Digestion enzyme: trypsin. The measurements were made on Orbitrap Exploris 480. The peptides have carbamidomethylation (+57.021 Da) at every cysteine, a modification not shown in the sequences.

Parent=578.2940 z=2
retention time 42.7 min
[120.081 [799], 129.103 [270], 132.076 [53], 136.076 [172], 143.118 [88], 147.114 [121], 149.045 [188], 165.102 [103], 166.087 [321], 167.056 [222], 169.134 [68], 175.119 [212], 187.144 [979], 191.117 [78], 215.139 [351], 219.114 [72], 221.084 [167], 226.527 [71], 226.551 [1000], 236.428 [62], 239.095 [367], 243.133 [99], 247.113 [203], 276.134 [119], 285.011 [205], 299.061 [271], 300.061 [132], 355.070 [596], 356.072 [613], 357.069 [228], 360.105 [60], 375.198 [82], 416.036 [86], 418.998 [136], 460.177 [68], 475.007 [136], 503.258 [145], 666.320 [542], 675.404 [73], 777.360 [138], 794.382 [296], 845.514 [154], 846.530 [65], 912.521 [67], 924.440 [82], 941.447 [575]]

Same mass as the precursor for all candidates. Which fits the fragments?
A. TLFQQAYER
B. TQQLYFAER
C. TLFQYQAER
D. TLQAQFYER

TLFQYQAER, candidate C. Ion types: b and y; matched: 5 for A, 2 for B, 7 for C and 3 for D.

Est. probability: 99%
Fragment ions: y1 (175.119) | y3 (375.198) | y4 (503.258) | y5 (666.320) | y6 (794.382) | y7 (941.447) | b2 (215.139) | y6-NH3 (777.360) | a2 (187.144) | imm F (120.081) | imm Y (136.076)